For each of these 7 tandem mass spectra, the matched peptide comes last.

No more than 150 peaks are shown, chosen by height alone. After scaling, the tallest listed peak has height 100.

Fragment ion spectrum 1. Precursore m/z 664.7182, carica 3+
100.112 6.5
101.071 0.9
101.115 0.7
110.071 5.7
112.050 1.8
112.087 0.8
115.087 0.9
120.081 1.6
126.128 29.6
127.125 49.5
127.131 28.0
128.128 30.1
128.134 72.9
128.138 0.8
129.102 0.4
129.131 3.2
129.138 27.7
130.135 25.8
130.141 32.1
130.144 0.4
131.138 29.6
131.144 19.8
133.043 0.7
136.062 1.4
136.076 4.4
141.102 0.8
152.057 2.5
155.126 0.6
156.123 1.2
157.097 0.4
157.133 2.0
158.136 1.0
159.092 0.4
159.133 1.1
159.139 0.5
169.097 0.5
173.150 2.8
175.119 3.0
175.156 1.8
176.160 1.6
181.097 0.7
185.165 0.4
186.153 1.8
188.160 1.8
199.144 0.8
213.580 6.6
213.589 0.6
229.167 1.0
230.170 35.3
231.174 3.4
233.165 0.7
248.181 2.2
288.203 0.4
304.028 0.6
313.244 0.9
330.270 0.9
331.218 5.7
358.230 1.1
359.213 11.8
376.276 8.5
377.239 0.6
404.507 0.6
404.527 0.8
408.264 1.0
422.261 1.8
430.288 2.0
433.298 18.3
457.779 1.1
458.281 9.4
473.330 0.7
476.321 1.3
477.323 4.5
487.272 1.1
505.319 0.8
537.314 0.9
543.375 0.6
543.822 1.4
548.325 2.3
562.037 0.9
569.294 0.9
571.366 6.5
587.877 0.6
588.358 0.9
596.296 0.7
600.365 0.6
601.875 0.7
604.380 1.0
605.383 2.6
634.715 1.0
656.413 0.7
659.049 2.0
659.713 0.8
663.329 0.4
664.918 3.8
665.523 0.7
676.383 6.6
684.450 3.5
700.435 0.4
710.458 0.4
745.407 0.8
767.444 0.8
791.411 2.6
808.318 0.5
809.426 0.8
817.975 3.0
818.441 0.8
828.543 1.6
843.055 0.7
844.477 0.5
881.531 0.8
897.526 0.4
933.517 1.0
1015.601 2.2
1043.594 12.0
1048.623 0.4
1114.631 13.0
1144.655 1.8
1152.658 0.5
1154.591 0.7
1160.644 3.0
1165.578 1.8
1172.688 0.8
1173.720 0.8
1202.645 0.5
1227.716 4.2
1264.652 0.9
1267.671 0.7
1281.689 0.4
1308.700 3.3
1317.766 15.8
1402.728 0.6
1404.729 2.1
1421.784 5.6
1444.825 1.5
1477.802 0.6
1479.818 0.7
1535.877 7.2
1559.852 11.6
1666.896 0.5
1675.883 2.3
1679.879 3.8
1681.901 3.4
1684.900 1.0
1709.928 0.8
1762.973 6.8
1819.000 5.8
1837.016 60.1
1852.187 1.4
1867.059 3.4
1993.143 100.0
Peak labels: y1 +K[TMT6plex] 376.276, y2 +G 433.298, y3 +D 548.325, y4 +Q 676.383, y5 +D 791.411, y7 +C[Carbamidomethyl]K[TMT6plex] 1308.700, y8 +L 1421.784, b1 +[TMT6plex]-E 359.213, b2 +V 458.281, b3 +I 571.366, b4 +L 684.450, b5 +C[Carbamidomethyl] 844.477, b8 +K[TMT6plex]DQ 1444.825, b9 +D 1559.852, a1 331.218, a2 430.288, a3 543.375, p-NH3+++ 659.049, immonium Q 101.071, immonium C(cam) 133.043, tag ion 230.170, reporter 126.128, reporter 127.125, reporter 127.131, reporter 128.128, reporter 128.134, reporter 128.138, reporter 129.131, reporter 129.138, reporter 130.135, reporter 130.141, reporter 130.144, reporter 131.138, reporter 131.144, tag ion iso1 231.174
Possible identities:
1. [TMT6plex]-EVILC[Carbamidomethyl]K[TMT6plex]DQDGK[TMT6plex]: 99%
PTMs: a TMT 6/10/11-plex tag on the N-terminus, carbamidomethylation on C5, a TMT 6/10/11-plex tag on K6 and a TMT 6/10/11-plex tag on K11
Monoisotopic mass: 1991.1330 Da

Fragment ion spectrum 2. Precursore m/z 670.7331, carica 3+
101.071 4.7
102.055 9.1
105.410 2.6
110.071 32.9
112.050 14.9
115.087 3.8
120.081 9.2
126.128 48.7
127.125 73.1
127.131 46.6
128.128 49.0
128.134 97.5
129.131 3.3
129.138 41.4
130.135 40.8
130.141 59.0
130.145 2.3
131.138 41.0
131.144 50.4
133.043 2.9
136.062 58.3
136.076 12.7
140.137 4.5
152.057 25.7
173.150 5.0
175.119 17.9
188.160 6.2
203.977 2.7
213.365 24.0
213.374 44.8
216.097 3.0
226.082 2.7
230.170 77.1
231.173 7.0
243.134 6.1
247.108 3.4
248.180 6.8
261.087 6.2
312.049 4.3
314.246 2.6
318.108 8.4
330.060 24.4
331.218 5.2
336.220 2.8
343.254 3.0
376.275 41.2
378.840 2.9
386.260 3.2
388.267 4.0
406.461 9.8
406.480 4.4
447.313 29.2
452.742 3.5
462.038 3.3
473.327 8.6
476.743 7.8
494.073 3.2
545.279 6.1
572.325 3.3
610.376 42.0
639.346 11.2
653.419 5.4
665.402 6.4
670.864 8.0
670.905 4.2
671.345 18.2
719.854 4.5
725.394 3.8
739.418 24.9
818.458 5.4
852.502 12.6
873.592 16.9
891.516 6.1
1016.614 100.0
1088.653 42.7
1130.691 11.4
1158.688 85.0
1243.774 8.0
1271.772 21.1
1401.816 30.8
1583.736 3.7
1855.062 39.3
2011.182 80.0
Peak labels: y1 +K[TMT6plex] 376.275, y2 +A 447.313, y3 +Y 610.376, y4 +E 739.418, y5 +L 852.502, b1 +[TMT6plex]-T 331.218, b6 1016.614, b8 +AA 1158.688, b9 +L 1271.772, a8 1130.691, a9 1243.774, immonium E 102.055, immonium Y 136.076, tag ion 230.170, reporter 126.128, reporter 127.125, reporter 127.131, reporter 128.128, reporter 128.134, reporter 129.131, reporter 129.138, reporter 130.135, reporter 130.141, reporter 130.145, reporter 131.138, reporter 131.144, tag ion iso1 231.173
Possible identities:
1. [TMT6plex]-TK[TMT6plex]GGVDAALEYAK[TMT6plex]: 99%
PTMs: a TMT 6/10/11-plex tag on the N-terminus, a TMT 6/10/11-plex tag on K2 and a TMT 6/10/11-plex tag on K13
Monoisotopic mass: 2009.1766 Da

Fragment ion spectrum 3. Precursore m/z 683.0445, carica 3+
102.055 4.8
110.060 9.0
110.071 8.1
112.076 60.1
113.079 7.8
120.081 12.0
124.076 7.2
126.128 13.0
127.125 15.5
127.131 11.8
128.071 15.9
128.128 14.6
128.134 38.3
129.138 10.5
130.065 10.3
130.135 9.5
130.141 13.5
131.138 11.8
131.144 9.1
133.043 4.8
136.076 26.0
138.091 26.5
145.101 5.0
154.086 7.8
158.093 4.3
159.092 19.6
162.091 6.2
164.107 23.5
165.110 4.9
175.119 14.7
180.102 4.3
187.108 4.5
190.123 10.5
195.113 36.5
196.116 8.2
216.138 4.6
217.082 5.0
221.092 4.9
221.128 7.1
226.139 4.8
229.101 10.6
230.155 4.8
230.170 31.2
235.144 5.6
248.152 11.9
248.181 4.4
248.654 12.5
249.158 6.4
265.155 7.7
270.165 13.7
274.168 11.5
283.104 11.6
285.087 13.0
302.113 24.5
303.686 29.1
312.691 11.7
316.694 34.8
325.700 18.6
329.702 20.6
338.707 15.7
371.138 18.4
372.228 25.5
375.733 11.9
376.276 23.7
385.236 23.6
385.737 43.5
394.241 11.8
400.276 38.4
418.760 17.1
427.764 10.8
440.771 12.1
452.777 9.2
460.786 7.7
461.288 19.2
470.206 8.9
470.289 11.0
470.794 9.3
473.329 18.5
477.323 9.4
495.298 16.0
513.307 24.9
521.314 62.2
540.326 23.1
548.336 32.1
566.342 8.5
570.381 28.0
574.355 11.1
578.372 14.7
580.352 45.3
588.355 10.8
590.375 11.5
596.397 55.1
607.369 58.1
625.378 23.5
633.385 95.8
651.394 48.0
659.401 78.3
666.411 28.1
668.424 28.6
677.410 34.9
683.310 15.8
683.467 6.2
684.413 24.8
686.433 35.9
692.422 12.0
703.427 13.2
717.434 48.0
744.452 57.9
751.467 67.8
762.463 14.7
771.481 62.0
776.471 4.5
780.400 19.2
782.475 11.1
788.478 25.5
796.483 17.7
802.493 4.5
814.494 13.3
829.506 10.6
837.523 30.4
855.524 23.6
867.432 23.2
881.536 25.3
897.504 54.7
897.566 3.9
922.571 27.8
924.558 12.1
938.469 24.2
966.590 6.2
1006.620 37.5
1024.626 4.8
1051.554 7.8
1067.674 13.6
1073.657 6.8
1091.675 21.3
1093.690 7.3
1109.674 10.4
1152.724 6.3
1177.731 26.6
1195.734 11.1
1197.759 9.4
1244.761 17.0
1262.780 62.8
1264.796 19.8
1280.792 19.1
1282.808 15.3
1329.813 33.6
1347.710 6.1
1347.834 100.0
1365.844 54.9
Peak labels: y1 +R 175.119, y8 780.400, y9 +S 867.432, y10 +A 938.469, y11 +L 1051.554, b2 +[TMT6plex]-AV 400.276, b4 +PV 596.397, b5 +W 782.475, b6 +D 897.504, y1-NH3 158.093, immonium Y 136.076, immonium W 159.092, tag ion 230.170, reporter 126.128, reporter 127.125, reporter 127.131, reporter 128.128, reporter 128.134, reporter 129.138, reporter 130.135, reporter 130.141, reporter 131.138, reporter 131.144
Possible identities:
1. [TMT6plex]-AVPVWDVLASGYVSGAAR: 90%
PTMs: a TMT 6/10/11-plex tag on the N-terminus
Monoisotopic mass: 2046.1101 Da

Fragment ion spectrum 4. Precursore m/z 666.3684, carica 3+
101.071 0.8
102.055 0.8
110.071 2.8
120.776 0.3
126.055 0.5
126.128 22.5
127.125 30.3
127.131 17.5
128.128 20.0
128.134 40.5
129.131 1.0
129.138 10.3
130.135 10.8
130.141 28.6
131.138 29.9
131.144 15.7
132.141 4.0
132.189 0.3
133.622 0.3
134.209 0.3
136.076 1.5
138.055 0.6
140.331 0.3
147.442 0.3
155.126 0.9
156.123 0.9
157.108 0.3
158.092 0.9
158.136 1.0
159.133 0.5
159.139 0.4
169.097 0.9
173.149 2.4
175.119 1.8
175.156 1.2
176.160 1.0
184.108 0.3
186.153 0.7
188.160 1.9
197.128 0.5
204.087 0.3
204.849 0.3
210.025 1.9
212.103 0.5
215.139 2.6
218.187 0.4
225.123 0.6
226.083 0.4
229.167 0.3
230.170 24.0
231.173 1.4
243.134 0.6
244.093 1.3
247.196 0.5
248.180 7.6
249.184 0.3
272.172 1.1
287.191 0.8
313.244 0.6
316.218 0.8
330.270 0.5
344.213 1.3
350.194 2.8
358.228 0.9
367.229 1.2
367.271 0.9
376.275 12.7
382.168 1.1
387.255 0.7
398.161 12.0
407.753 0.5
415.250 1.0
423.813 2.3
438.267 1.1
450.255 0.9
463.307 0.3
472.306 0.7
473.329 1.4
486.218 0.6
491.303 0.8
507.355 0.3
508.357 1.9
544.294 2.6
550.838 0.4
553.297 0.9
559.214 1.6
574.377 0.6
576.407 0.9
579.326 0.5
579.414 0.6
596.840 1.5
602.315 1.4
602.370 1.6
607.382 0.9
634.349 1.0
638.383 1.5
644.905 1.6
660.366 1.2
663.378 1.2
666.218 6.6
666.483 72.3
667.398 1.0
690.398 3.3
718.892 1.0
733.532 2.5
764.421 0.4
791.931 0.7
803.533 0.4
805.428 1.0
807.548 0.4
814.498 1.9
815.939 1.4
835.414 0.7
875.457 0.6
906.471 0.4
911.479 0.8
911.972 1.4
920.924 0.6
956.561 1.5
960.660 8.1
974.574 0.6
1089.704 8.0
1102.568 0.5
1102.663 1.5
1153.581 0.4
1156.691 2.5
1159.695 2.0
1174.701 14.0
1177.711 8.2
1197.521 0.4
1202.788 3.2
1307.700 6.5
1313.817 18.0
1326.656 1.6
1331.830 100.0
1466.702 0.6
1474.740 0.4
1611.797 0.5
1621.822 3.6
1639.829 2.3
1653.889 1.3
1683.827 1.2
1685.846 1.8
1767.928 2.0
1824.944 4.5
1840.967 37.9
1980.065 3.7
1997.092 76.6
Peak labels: y1 +K[TMT6plex] 376.275, y2 +D 491.303, y4 +QA 690.398, y5 +D 805.428, y7++ +YK[TMT6plex] 663.378, y9++ +EQ 791.931, y10 +A 1653.889, b1 +[TMT6plex]-N 344.213, b2 +A 415.250, b3 +E 544.294, b5 +QY 835.414, b6++ +K[TMT6plex] 596.840, b7 +D 1307.700, b10 +QAD 1621.822, y8-NH3++ 718.892, a1 316.218, a2 387.255, p-H2O+++ 660.366, p 1997.092, immonium Q 101.071, immonium E 102.055, immonium Y 136.076, tag ion 230.170, reporter 126.128, reporter 127.125, reporter 127.131, reporter 128.128, reporter 128.134, reporter 129.131, reporter 129.138, reporter 130.135, reporter 130.141, reporter 131.138, reporter 131.144, reporter iso1 132.141, tag ion iso1 231.173
Possible identities:
1. [TMT6plex]-NAEQYK[TMT6plex]DQADK[TMT6plex]: 90%
PTMs: a TMT 6/10/11-plex tag on the N-terminus, a TMT 6/10/11-plex tag on K6 and a TMT 6/10/11-plex tag on K11
Monoisotopic mass: 1996.0834 Da

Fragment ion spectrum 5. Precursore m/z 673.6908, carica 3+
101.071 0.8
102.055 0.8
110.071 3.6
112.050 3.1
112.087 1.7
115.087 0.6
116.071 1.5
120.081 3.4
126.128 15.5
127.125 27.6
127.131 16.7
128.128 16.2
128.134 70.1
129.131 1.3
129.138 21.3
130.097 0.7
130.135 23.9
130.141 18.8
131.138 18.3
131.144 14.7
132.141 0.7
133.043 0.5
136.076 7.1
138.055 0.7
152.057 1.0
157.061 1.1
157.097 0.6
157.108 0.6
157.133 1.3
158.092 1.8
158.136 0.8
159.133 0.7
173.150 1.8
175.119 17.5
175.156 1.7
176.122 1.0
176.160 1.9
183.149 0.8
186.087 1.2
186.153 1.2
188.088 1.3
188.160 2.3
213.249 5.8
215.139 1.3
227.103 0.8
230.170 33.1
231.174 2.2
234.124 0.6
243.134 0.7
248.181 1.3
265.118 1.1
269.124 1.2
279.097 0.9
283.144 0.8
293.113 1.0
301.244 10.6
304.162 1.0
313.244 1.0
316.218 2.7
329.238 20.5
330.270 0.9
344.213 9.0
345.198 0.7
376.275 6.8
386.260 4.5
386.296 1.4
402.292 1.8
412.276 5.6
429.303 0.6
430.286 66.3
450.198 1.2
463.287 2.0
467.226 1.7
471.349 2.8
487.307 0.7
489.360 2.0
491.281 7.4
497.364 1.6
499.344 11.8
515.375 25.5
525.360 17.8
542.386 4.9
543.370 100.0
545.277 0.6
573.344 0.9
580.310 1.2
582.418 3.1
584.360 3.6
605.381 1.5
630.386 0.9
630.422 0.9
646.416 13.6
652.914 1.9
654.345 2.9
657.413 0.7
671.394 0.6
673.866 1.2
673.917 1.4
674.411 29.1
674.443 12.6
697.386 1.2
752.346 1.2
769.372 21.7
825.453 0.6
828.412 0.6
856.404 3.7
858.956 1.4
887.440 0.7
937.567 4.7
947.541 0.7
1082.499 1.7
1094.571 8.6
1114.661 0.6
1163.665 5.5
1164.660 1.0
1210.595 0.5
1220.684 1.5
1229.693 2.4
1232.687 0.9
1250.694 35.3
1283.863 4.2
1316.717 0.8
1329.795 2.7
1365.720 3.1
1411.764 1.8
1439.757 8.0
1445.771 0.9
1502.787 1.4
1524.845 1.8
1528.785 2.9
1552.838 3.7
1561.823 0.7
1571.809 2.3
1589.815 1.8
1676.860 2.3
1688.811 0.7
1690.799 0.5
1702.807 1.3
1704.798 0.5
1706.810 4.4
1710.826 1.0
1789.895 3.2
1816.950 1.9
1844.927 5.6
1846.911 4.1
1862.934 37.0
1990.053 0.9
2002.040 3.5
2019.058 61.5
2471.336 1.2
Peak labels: y1 +R 175.119, y2 +E 304.162, y3 +Y 467.226, y4 +I 580.310, y5 +K[TMT6plex] 937.567, y7 +PE 1163.665, y8 +S 1250.694, y9 +D 1365.720, y10 +Y 1528.785, b1 +[TMT6plex]-N 344.213, b2 +F 491.281, b3 +Y 654.345, b4 +D 769.372, b5 +S 856.404, b7 +PE 1082.499, b8 +K[TMT6plex] 1439.757, b9 +I 1552.838, y1-H2O 157.108, y1-NH3 158.092, y3-NH3 450.198, y8-H2O 1232.687, b4-NH3 752.346, a1 316.218, a2 463.287, a5 828.412, a8 1411.764, a9 1524.845, p 2019.058, PEK[TMT6plex] internal 584.360, SPEK[TMT6plex] internal 671.394, immonium E 102.055, immonium R-NH3 112.087, immonium F 120.081, immonium Y 136.076, tag ion 230.170, reporter 126.128, reporter 127.125, reporter 127.131, reporter 128.128, reporter 128.134, reporter 129.131, reporter 129.138, reporter 130.135, reporter 130.141, reporter 131.138, reporter 131.144, reporter iso1 132.141, y1 iso1 176.122, tag ion iso1 231.174, y7 iso1 1164.660
Possible identities:
1. [TMT6plex]-NFYDSPEK[TMT6plex]IYER: 99%
PTMs: a TMT 6/10/11-plex tag on the N-terminus and a TMT 6/10/11-plex tag on K8
Monoisotopic mass: 2018.0515 Da

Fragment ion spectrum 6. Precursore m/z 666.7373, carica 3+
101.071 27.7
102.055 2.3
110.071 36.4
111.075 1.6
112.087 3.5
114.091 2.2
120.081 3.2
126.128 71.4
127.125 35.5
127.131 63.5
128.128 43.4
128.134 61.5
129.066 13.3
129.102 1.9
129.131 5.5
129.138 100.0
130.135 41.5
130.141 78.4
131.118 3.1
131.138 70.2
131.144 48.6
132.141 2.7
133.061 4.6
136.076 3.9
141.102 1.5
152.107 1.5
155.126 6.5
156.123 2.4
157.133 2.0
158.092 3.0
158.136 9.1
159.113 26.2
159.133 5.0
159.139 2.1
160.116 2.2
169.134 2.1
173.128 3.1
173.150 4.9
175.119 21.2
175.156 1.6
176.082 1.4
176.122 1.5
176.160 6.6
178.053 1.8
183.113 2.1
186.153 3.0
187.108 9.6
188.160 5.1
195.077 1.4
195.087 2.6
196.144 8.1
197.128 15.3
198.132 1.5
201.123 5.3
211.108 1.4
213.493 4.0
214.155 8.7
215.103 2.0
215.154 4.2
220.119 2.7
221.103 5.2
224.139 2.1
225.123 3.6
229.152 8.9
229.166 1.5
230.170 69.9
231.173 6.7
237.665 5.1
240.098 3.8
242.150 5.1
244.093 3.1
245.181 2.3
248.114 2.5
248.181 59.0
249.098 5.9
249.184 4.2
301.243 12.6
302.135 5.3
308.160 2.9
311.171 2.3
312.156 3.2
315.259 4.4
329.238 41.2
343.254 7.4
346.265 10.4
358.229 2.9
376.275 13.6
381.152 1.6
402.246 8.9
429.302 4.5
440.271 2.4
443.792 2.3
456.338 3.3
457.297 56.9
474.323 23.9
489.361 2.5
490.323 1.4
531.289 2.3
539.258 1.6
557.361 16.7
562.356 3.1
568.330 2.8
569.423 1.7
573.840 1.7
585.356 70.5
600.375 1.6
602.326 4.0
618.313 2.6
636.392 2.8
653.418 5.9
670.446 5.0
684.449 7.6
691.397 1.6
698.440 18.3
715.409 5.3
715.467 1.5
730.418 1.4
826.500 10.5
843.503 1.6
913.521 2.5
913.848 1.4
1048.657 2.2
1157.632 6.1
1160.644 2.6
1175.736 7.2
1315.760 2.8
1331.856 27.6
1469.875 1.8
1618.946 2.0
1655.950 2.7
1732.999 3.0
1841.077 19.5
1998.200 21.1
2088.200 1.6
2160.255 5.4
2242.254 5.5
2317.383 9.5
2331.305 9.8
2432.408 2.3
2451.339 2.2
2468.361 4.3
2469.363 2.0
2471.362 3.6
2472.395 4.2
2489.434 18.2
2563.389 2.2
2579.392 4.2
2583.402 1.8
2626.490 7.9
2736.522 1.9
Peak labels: y1 +K[TMT6plex] 376.275, y2 +W 562.356, y3 +E 691.397, y4 +K[TMT6plex] 1048.657, y9 1655.950, b1 +[TMT6plex]-I 343.254, b2 +L 456.338, b3 +L 569.423, b4 +D 684.449, a1 315.259, p 1998.200, immonium E 102.055, immonium H 110.071, tag ion 230.170, reporter 126.128, reporter 127.125, reporter 127.131, reporter 128.128, reporter 128.134, reporter 129.131, reporter 129.138, reporter 130.135, reporter 130.141, reporter 131.138, reporter 131.144, immonium H iso1 111.075, reporter iso1 132.141, tag ion iso1 231.173
Possible identities:
1. [TMT6plex]-ILLDHEK[TMT6plex]EWK[TMT6plex]: 90%
PTMs: a TMT 6/10/11-plex tag on the N-terminus, a TMT 6/10/11-plex tag on K7 and a TMT 6/10/11-plex tag on K10
Monoisotopic mass: 1997.1918 Da

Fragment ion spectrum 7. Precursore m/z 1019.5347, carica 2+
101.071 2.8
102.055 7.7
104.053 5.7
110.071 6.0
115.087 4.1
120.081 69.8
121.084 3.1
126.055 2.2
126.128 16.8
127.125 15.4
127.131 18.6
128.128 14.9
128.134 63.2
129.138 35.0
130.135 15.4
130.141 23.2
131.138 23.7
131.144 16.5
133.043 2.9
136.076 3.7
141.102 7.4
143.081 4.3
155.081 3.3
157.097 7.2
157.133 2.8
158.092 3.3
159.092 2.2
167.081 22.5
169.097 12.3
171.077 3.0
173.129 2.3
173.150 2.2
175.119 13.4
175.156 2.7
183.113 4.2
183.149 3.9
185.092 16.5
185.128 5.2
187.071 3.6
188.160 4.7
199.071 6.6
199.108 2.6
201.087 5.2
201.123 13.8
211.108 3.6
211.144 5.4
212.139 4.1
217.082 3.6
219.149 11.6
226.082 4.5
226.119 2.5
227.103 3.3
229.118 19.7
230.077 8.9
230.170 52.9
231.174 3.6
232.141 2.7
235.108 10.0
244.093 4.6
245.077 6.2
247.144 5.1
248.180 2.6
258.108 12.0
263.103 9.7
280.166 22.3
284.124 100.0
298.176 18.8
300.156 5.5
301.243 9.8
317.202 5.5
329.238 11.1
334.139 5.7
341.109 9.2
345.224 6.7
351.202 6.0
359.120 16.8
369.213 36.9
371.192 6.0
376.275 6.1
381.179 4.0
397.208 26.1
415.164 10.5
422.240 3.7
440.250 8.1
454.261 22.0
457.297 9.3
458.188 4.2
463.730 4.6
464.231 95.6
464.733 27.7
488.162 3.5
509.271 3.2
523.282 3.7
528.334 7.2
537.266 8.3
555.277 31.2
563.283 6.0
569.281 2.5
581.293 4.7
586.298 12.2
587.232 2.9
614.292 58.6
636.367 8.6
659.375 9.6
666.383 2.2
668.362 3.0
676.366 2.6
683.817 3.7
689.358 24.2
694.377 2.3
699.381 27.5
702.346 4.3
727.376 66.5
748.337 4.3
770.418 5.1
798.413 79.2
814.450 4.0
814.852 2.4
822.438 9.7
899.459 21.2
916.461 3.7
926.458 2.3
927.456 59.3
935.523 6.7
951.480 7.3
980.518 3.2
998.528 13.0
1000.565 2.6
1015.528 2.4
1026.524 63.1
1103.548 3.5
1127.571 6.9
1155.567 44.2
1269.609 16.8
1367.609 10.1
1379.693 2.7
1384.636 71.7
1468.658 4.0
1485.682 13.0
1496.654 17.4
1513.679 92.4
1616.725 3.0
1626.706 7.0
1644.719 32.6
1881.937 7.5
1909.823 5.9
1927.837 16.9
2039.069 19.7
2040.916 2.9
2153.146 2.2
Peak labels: y1 +R 175.119, y3 +GL 345.224, y7 689.358, y10 +WID 1103.548, y12 +YI 1379.693, b1 +[TMT6plex]-V 329.238, b2 +Q 457.297, b3 +A 528.334, b4 +M 659.375, b5 +Y 822.438, b6 +I 935.523, y1-NH3 158.092, y9-H2O 899.459, a1 301.243, immonium Q 101.071, immonium E 102.055, immonium M 104.053, immonium Y 136.076, immonium W 159.092, tag ion 230.170, reporter 126.128, reporter 127.125, reporter 127.131, reporter 128.128, reporter 128.134, reporter 129.138, reporter 130.135, reporter 130.141, reporter 131.138, reporter 131.144, tag ion iso1 231.174
Possible identities:
1. [TMT6plex]-VQAMYIWIDGTGEGLR: 90%
PTMs: a TMT 6/10/11-plex tag on the N-terminus
Monoisotopic mass: 2037.0556 Da

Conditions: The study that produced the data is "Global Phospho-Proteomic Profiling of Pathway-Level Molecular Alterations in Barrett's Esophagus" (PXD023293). The sample material stems from Homo sapiens. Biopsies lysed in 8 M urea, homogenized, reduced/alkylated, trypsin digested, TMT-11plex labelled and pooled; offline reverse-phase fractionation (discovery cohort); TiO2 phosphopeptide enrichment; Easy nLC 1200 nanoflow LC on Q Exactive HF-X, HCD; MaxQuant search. The digestion used trypsin. The mass spectrometer was Q Exactive HF-X. Processing: isotope clusters collapsed and converted to charge 1; other peaks left as measured.